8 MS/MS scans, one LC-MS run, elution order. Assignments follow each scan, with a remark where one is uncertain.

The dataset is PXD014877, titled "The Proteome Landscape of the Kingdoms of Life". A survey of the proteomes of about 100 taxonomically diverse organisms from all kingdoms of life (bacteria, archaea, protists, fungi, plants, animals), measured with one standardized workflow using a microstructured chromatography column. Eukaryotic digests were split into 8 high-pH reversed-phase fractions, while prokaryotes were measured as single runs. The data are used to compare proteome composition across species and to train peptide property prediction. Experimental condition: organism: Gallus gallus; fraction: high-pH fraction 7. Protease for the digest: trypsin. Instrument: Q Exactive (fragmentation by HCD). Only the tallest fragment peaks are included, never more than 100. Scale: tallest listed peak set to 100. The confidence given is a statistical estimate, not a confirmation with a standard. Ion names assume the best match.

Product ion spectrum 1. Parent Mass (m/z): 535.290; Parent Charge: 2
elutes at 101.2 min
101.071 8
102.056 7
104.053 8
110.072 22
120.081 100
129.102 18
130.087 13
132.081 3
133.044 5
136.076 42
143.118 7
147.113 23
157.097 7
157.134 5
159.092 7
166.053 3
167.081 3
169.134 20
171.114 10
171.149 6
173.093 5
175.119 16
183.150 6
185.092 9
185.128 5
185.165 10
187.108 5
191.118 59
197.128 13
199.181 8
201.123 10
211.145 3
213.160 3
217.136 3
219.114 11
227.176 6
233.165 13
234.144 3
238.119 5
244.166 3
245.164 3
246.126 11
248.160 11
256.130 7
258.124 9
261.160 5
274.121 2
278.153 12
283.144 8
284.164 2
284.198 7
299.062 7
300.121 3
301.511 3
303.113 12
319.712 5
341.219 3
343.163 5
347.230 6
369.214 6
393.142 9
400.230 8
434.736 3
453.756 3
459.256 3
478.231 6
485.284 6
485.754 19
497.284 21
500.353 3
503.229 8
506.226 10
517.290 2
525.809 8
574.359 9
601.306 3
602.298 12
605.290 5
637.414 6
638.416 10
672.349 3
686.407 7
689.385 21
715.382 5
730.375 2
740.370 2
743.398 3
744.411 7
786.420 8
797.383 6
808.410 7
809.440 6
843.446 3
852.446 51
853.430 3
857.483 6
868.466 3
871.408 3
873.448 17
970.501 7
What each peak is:
- 110.072: imm(H)
- 169.134: a2
- 485.754: y9²⁺
- 873.448: y8
- 197.128: b2
- 602.298: y5
- 303.113: y2
- 104.053: imm(M)
- 786.420: y7
- 503.229: y4
- 102.056: y1-CH4SO
- 970.501: y9
- 715.382: y6
- 453.756: y9-CH4SO²⁺
- 166.053: y1
- 284.164: b3
What it could be:
- VPSALVSLHM[Oxidation], strong
PTMs: oxidation on M10
Share of listed intensity explained: 17%

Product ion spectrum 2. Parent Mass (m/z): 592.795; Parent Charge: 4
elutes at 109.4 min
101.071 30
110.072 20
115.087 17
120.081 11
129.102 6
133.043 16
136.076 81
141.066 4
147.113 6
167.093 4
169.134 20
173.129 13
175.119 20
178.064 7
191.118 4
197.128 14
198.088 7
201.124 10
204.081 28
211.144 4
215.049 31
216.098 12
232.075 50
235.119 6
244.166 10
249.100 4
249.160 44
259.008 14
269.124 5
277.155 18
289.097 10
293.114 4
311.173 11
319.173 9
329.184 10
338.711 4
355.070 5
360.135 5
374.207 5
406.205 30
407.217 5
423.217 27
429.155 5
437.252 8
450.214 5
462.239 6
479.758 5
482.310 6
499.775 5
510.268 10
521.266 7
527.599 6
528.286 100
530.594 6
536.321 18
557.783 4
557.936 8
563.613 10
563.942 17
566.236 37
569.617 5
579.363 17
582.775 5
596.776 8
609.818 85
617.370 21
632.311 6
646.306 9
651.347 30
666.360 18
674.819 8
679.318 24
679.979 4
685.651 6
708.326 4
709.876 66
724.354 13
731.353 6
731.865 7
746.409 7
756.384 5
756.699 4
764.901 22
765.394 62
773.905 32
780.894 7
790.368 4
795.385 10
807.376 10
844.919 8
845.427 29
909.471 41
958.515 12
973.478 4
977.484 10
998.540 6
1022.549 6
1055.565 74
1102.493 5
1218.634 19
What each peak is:
- 566.236: y5
- 101.071: imm(Q)
- 406.205: y4
- 845.427: b15²⁺ 13C
- 679.318: y6
- 110.072: imm(H)
- 175.119: y1
- 169.134: a2
- 563.942: b15³⁺ 13C
- 133.043: imm(C(cam))
- 197.128: b2
- 724.354: b13²⁺
- 120.081: imm(F)
- 807.376: y7
- 563.613: b15³⁺
- 977.484: y9
- 646.306: b11²⁺
- 319.173: y3
- 844.919: b15²⁺
- 780.894: b14²⁺
- 756.699: y20³⁺
What it could be:
- VPVQETEHSFHVGLQLC[Carbamidomethyl]SSGR as its M+1 isotope, very strong
PTMs: carbamidomethylation on C17
Share of listed intensity explained: 21%

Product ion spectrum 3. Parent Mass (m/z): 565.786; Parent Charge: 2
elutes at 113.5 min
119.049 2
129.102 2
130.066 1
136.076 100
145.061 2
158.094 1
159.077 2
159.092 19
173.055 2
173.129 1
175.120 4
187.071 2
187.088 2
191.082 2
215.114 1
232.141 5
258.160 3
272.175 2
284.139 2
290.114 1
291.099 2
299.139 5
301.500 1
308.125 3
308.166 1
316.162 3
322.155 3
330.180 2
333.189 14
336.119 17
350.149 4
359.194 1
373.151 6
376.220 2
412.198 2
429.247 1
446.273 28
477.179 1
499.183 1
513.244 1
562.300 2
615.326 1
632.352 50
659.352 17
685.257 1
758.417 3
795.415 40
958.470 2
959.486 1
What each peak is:
- 159.092: imm(W)
- 659.352: y5
- 373.151: b3
- 758.417: y6
- 159.077: a2
- 187.071: b2
- 330.180: y5²⁺
- 562.300: y4
- 376.220: y3
- 129.102: y1-H2O
- 359.194: y3-NH3
What it could be:
- GEWVPWQTK, moderate

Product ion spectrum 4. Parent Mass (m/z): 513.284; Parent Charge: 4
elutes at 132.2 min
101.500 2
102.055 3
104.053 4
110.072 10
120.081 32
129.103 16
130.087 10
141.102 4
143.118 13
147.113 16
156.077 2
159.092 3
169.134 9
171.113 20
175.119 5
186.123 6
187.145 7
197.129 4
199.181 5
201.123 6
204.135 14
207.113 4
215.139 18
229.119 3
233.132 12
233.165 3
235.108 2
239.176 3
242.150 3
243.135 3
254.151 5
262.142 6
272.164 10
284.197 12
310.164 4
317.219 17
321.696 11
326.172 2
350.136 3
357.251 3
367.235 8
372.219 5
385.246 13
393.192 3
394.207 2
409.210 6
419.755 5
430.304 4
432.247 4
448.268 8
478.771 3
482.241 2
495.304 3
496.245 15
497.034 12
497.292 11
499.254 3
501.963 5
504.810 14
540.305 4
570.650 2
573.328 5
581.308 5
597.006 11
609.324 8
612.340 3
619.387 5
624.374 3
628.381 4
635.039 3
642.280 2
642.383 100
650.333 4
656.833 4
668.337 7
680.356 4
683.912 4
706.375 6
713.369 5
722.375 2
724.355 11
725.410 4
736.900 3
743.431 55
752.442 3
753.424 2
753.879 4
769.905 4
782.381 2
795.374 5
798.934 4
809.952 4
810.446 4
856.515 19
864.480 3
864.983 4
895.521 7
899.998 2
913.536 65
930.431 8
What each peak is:
- 743.431: y13-H2O²⁺
- 317.219: y3
- 129.103: y1-H2O
- 147.113: y1
- 204.135: y2
- 497.034: parent-CH4SO⁴⁺
- 284.197: internal LAV
- 233.132: a2
- 597.006: y16³⁺
- 130.087: y1-NH3
- 110.072: imm(H)
- 367.235: b4-CH4SO
- 186.123: y2-H2O
- 573.328: y15³⁺
- 619.387: y11²⁺
- 501.963: y13³⁺
- 197.129: b2-CH4SO
- 540.305: y14³⁺
- 430.304: y4
- 809.952: y14²⁺
- 683.912: y12²⁺
- 104.053: imm(M)
- 753.879: b13²⁺
- 102.055: imm(E)
- 752.442: y13²⁺
- 326.172: internal PDI
What it could be:
- M[Oxidation]LAVDHENVRPDIILLGK as its M+1 isotope, very strong
PTMs: oxidation on M1
Share of listed intensity explained: 30%

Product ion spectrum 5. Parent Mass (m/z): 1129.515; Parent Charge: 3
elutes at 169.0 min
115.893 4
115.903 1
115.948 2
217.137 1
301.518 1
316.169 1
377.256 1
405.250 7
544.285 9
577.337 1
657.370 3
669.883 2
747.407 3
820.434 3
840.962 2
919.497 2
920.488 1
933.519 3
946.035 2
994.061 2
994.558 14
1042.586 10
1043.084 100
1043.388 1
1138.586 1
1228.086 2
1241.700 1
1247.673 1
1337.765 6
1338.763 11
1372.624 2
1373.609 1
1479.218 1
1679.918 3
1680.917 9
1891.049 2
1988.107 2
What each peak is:
- 544.285: y5
- 820.434: y7
- 933.519: y8
- 657.370: y6
- 1372.624: b13
- 1247.673: y11
What it could be:
- GHGELSSEAYNQVWEEC[Carbamidomethyl]YSQVLYLPGQSR, weak

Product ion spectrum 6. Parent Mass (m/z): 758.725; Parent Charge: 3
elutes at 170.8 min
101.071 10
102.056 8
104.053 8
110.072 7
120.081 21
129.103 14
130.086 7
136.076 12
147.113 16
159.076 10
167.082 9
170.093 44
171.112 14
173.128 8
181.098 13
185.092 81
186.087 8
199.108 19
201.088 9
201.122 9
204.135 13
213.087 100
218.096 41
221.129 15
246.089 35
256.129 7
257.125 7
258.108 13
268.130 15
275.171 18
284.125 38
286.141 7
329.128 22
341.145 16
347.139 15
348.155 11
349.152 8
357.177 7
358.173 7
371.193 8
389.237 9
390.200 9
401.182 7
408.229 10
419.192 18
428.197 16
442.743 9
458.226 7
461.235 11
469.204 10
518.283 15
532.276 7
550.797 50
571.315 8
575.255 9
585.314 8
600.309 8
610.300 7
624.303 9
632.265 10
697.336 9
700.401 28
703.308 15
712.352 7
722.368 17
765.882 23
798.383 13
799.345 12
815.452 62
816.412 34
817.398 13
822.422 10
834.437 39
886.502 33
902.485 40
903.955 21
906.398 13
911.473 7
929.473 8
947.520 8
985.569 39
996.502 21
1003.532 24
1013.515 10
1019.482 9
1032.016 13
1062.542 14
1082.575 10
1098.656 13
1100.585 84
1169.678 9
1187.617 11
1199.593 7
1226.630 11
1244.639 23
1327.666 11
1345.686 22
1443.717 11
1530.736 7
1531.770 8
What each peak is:
- 1100.585: y10
- 815.452: y7
- 550.797: y10²⁺
- 218.096: a2
- 902.485: y8
- 246.089: b2
- 1003.532: y9
- 1244.639: y12
- 1345.686: y13
- 329.128: b3-H2O
- 428.197: b4-H2O
- 147.113: y1
- 518.283: y4
- 268.130: internal SPT-H2O
- 347.139: b3
- 703.308: b6
- 129.103: y1-H2O
- 798.383: b7-H2O
- 1187.617: y11
- 1226.630: y12-H2O
- 1327.666: y13-H2O
- 1082.575: y10-H2O
- 101.071: imm(Q)
- 408.229: y7²⁺
- 442.743: y8-H2O²⁺
- 389.237: y3
- 575.255: b5
- 371.193: internal EQL
- 929.473: b8
- 102.056: imm(E)
- 104.053: imm(M)
- 911.473: b8-H2O
- 357.177: internal VEQ
- 458.226: internal TVEQ
- 130.086: y1-NH3
- 286.141: internal SPT
What it could be:
- NMTVEQLLTGSPTSPTVELEK, very strong
PTMs: none
Share of listed intensity explained: 39%

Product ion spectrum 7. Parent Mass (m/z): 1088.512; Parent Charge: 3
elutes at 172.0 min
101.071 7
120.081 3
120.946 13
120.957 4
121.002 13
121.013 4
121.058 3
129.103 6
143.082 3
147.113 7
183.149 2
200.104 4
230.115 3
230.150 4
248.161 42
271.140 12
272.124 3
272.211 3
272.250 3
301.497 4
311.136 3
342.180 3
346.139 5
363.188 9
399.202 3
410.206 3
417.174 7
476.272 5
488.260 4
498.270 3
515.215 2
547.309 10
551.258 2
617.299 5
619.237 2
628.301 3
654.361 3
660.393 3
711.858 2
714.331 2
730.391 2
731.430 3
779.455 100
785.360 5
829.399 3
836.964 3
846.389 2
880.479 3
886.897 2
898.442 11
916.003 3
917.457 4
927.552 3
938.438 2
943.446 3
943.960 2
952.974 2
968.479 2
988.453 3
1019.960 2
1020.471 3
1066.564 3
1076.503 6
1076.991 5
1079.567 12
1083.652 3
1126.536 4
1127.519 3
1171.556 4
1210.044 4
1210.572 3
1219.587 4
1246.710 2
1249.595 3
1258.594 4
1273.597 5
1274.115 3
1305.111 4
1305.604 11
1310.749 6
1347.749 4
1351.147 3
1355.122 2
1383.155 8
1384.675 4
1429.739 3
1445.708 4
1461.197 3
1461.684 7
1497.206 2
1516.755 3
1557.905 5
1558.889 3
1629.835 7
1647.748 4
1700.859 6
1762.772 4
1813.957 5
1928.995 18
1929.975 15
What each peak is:
- 271.140: b3
- 1305.604: y23²⁺ 13C
- 1383.155: y25²⁺
- 101.071: imm(Q)
- 1461.684: y13
- 1076.503: y19²⁺
- 1273.597: y11
- 617.299: y5
- 1258.594: b25-NH3²⁺
- 1305.111: y23²⁺
- 1647.748: y15
- 488.260: y4
- 1762.772: y16
- 498.270: b6
- 399.202: b5
- 143.082: b2
- 342.180: b4
- 654.361: b8
- 1461.197: y27²⁺
- 1351.147: y25-CH4SO²⁺
- 628.301: y11-H2O²⁺
- 1210.572: y21-NH3²⁺
- 938.438: y17²⁺
- 1019.960: y18²⁺
- 730.391: y6
- 968.479: y8
What it could be:
- AAQAGVGVGDWVLYIDGESTGTM[Oxidation]THIEAQNR as its M+1 isotope, strong
PTMs: oxidation on M23
Share of listed intensity explained: 20%

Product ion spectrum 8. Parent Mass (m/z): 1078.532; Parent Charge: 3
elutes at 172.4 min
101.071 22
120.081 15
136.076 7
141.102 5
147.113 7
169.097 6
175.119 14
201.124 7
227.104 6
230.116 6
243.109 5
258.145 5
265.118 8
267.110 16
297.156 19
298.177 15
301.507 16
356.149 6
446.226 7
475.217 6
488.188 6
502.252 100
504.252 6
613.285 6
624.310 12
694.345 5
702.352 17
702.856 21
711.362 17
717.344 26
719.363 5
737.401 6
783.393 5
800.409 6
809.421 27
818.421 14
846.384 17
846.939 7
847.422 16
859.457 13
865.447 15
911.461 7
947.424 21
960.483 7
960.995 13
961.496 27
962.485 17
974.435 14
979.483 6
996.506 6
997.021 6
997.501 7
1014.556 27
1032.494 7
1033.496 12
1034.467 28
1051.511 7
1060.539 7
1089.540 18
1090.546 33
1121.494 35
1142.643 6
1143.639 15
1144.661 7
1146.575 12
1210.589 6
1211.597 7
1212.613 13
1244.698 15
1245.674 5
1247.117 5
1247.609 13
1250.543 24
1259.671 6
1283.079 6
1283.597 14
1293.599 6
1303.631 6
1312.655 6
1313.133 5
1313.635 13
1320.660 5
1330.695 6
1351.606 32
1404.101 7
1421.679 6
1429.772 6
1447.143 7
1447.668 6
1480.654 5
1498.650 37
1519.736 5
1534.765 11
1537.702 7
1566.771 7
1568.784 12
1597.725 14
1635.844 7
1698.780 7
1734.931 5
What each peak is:
- 502.252: y4
- 1498.650: y13
- 1121.494: y10
- 1351.606: y12
- 1034.467: y9
- 809.421: b15-H2O²⁺
- 961.496: b8-H2O
- 717.344: y6
- 1250.543: y11
- 101.071: imm(Q)
- 947.424: y8
- 702.856: b13-NH3²⁺
- 846.384: y7
- 702.352: b13-H2O²⁺
- 962.485: b8-NH3
- 711.362: b13²⁺
- 267.110: b2
- 120.081: imm(F)
- 865.447: b7
- 1597.725: y14
- 818.421: b15²⁺
- 859.457: b16-NH3²⁺
- 624.310: b5
- 201.124: internal TV
- 1060.539: b9-H2O
- 1698.780: y15
- 147.113: y1
- 1635.844: b15
- 227.104: internal PE
- 737.401: b6
- 230.116: internal QT
- 613.285: y5-NH3
- 979.483: b8
- 1303.631: b12-NH3
- 1293.599: b24-NH3²⁺
- 1734.931: b16
- 1320.660: b12
- 1480.654: y13-H2O
- 258.145: y2-H2O
- 243.109: internal QN
What it could be:
- EHPFLLQNVGGQTLTVFTESSTESQPEEK as its M+1 isotope, very strong
PTMs: none
Share of listed intensity explained: 54%